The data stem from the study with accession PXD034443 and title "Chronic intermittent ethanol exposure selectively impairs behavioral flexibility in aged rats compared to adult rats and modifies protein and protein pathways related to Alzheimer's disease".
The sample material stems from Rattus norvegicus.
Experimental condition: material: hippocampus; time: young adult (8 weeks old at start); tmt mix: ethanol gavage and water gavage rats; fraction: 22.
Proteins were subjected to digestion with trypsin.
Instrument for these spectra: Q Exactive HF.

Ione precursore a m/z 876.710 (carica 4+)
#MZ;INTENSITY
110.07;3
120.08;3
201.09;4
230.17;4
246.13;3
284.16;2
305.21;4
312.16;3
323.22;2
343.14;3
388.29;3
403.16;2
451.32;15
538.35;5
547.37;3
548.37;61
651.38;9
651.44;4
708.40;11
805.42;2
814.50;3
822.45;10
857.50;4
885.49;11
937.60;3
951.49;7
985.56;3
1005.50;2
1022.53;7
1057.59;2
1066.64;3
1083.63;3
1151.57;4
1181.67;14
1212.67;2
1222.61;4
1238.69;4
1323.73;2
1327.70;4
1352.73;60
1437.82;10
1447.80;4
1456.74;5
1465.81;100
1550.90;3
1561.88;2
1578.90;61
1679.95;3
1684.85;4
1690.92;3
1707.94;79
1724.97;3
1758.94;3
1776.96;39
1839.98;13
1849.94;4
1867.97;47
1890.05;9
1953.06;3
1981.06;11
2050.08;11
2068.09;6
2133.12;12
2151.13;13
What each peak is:
  451.32 y1
  548.37 y2
  708.40 y3
  822.45 y4
  951.49 y5
  1022.53 y6
  1151.57 y7
  1222.61 y8
  937.60 b3
  1066.64 b4
  1181.67 b5
  1238.69 b6
  1352.73 b7
  1465.81 b8
  1578.90 b9
  1707.94 b10
  1867.97 b11
  1981.06 b12
  2068.09 b13
  805.42 y4-NH3
  1005.50 y6-NH3
  1447.80 b8-H2O
  1561.88 b9-NH3
  1690.92 b10-NH3
  2050.08 b13-H2O
  2151.13 b14-H2O
  1437.82 a8
  1550.90 a9
  1679.95 a10
  1839.98 a11
  1953.06 a12
  201.09 int(AE)
  403.16 int(LEC(cam))
  305.21 cleaved tag
Sequence: (tmtpro)-K(tmtpro)AEEDGNLLEC(cam)ISTLAEAENC(cam)PK(tmtpro) [secure]
Elemental formula: C130[13C]21H250N32[15N]6O51S2
Calculated mass: 3502.8105 Da
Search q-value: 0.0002
Organism: Rattus norvegicus